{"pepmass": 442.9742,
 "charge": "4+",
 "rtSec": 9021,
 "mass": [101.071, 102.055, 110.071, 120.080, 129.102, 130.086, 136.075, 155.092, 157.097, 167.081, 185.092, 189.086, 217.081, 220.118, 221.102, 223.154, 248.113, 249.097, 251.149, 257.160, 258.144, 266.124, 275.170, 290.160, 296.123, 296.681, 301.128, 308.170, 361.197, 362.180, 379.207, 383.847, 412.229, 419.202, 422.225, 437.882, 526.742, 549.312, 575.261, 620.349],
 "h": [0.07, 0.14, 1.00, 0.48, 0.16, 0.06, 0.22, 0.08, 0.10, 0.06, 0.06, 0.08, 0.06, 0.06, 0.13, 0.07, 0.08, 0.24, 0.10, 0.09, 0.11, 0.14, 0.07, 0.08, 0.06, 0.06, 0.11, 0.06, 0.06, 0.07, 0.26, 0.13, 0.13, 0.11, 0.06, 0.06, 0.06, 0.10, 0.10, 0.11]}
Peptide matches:
* LQHLGAPSENFYHQK: 90%
Modifications: none | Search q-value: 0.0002 | From protein: Thrombospondin type 1 domain containing protein (Bm7870, A0A4E9EZP8) | Organism: Brugia malayi | Neutral mass: 1767.868 Da | Order taken from the database: L1-H3, L4-G5, S8-Y12, Q14-K15
Ion assignments: 101.071 [immonium Q], 102.055 [immonium E], 110.071 [immonium H], 120.080 [immonium F], 129.102 [y1-18], 130.086 [y1-17], 136.075 [immonium Y], 157.097 [internal-PS-28], 167.081 [internal-PS-18], 185.092 [internal-PS], 189.086 [internal-SE-28], 217.081 [internal-SE], 223.154 [internal-HL-28], 251.149 [internal-HL], 257.160 [y2-18], 258.144 [y2-17], 266.124 [internal-QH], 275.170 [y2], 301.128 [internal-YH], 308.170 [internal-HLG], 361.197 [b3-18], 362.180 [b3-17], 379.207 [b3], 383.847 [y9^3+], 412.229 [y3], 526.742 [y8^2+], 549.312 [b5], 575.261 [y9^2+], 620.349 [b6]

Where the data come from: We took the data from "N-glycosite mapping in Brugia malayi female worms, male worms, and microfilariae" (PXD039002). This sample is of Brugia malayi origin. Recorded for this sample: material: whole worms; time: adult male; treatment: PNGase F deglycosylation in 18O water; extract: total tryptic peptides (no enrichment). Protein cleavage by trypsin. What were the spectra measured on? Q Exactive.